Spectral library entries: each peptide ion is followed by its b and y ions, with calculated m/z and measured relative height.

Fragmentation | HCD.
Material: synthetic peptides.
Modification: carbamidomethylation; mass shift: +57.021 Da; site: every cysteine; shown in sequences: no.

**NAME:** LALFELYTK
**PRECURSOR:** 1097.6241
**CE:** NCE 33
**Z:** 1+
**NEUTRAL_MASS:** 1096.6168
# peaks
Mz 147.113 Int 110 y1
Mz 185.128 Int 260 b2
Mz 248.160 Int 350 y2
Mz 298.213 Int 559 b3
Mz 411.224 Int 609 y3
Mz 445.281 Int 120 b4
Mz 524.308 Int 679 y4
Mz 574.324 Int 999 b5
Mz 653.350 Int 400 y5
Mz 687.408 Int 370 b6
Mz 800.419 Int 300 y6
Mz 850.471 Int 100 b7
Mz 913.503 Int 200 y7
Mz 951.519 Int 60 b8
Mz 984.540 Int 50 y8
$$$$

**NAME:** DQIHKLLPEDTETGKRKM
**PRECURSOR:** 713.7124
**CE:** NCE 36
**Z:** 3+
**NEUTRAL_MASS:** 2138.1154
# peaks
Mz 150.058 Int 80 y1
Mz 244.093 Int 999 b2
Mz 278.153 Int 80 y2
Mz 310.189 Int 50 y5^2
Mz 357.177 Int 90 b3
Mz 360.713 Int 220 y6^2
Mz 368.211 Int 40 b6^2
Mz 425.234 Int 70 y7^2
Mz 434.254 Int 100 y3
Mz 473.279 Int 20 b8^2
Mz 475.758 Int 250 y8^2
Mz 494.236 Int 280 b4
Mz 533.271 Int 170 y9^2
Mz 537.801 Int 20 b9^2
Mz 562.349 Int 80 y4
Mz 595.314 Int 170 b10^2
Mz 597.793 Int 80 y10^2
Mz 619.371 Int 410 y5
Mz 622.331 Int 310 b5
Mz 645.838 Int 30 b11^2
Mz 646.319 Int 799 y11^2
Mz 702.861 Int 120 y12^2
Mz 720.419 Int 719 y6
Mz 735.415 Int 410 b6
Mz 759.403 Int 80 y13^2
Mz 823.451 Int 220 y14^2
Mz 848.499 Int 290 b7
Mz 849.461 Int 350 y7
Mz 891.980 Int 120 y15^2
Mz 950.509 Int 300 y8
Mz 1065.536 Int 200 y9
Mz 1194.578 Int 90 y10
Mz 1291.631 Int 280 y11
Mz 1517.799 Int 30 y13
$$$$

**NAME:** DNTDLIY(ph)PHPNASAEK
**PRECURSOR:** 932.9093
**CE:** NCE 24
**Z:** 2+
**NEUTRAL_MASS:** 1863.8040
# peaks
Mz 147.113 Int 30 y1
Mz 230.077 Int 30 b2
Mz 434.225 Int 30 y4
Mz 446.152 Int 180 b4
Mz 559.236 Int 360 b5
Mz 597.253 Int 50 y10^2
Mz 653.795 Int 40 y11^2
Mz 672.320 Int 220 b6
Mz 710.337 Int 420 y12^2
Mz 716.357 Int 370 y7
Mz 767.851 Int 120 y13^2
Mz 818.374 Int 240 y14^2
Mz 853.416 Int 40 y8
Mz 859.857 Int 40 b15^2
Mz 875.396 Int 290 y15^2
Mz 915.350 Int 350 b7
Mz 950.469 Int 999 y9
Mz 1149.461 Int 170 b9
Mz 1193.499 Int 629 y10
Mz 1306.583 Int 220 y11
Mz 1431.594 Int 40 b12
Mz 1718.706 Int 30 b15
$$$$